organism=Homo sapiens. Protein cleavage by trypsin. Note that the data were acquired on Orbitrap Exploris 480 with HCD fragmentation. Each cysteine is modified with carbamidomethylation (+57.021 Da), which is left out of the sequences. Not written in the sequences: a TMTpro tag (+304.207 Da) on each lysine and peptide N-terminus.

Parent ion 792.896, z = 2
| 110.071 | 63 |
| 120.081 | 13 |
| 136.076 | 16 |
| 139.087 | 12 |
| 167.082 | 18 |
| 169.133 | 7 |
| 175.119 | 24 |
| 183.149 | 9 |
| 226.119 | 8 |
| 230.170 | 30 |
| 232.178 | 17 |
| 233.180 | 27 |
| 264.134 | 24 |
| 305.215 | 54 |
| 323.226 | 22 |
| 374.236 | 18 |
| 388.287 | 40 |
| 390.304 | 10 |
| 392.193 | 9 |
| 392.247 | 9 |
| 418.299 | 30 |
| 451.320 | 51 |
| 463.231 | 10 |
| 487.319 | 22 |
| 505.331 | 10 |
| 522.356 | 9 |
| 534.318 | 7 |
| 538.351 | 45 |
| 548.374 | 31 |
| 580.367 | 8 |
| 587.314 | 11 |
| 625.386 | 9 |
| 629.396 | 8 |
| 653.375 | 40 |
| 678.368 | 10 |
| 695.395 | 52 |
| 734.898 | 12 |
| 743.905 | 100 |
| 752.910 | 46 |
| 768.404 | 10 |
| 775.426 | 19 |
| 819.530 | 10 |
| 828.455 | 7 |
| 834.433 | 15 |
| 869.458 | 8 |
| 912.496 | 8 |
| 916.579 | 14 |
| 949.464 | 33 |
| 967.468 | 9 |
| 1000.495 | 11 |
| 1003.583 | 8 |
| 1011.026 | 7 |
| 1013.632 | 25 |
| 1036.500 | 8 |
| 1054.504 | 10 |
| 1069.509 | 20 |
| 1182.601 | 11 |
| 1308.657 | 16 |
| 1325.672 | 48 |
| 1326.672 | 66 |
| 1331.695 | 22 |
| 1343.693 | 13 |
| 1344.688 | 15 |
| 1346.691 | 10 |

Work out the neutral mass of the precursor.
1583.777 Da [(m/z − 1.00728) × 2].

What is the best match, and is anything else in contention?
LS[Phospho]MTDDSK
Posterior probability: 0.95
Next best: -

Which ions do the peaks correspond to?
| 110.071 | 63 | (none)
| 120.081 | 13 | (none)
| 136.076 | 16 | (none)
| 139.087 | 12 | (none)
| 167.082 | 18 | (none)
| 169.133 | 7 | (none)
| 175.119 | 24 | (none)
| 183.149 | 9 | (none)
| 226.119 | 8 | (none)
| 230.170 | 30 | (none)
| 232.178 | 17 | (none)
| 233.180 | 27 | (none)
| 264.134 | 24 | (none)
| 305.215 | 54 | (cleaved tag)
| 323.226 | 22 | (none)
| 374.236 | 18 | (none)
| 388.287 | 40 | (none)
| 390.304 | 10 | (a(1))
| 392.193 | 9 | (none)
| 392.247 | 9 | (none)
| 418.299 | 30 | (b(1))
| 451.320 | 51 | (y(1))
| 463.231 | 10 | (none)
| 487.319 | 22 | (b(2)-H3PO4)
| 505.331 | 10 | (none)
| 522.356 | 9 | (none)
| 534.318 | 7 | (none)
| 538.351 | 45 | (y(2))
| 548.374 | 31 | (none)
| 580.367 | 8 | (none)
| 587.314 | 11 | (none)
| 625.386 | 9 | (none)
| 629.396 | 8 | (none)
| 653.375 | 40 | (y(3))
| 678.368 | 10 | (none)
| 695.395 | 52 | (none)
| 734.898 | 12 | (none)
| 743.905 | 100 | (precursor-H3PO4(2+))
| 752.910 | 46 | (none)
| 768.404 | 10 | (y(4))
| 775.426 | 19 | (none)
| 819.530 | 10 | (none)
| 828.455 | 7 | (none)
| 834.433 | 15 | (b(5)-H3PO4)
| 869.458 | 8 | (y(5))
| 912.496 | 8 | (none)
| 916.579 | 14 | (none)
| 949.464 | 33 | (b(6)-H3PO4)
| 967.468 | 9 | (none)
| 1000.495 | 11 | (y(6))
| 1003.583 | 8 | (none)
| 1011.026 | 7 | (none)
| 1013.632 | 25 | (none)
| 1036.500 | 8 | (b(7)-H3PO4)
| 1054.504 | 10 | (none)
| 1069.509 | 20 | (y(7)-H3PO4)
| 1182.601 | 11 | (none)
| 1308.657 | 16 | (none)
| 1325.672 | 48 | (none)
| 1326.672 | 66 | (none)
| 1331.695 | 22 | (none)
| 1343.693 | 13 | (none)
| 1344.688 | 15 | (none)
| 1346.691 | 10 | (none)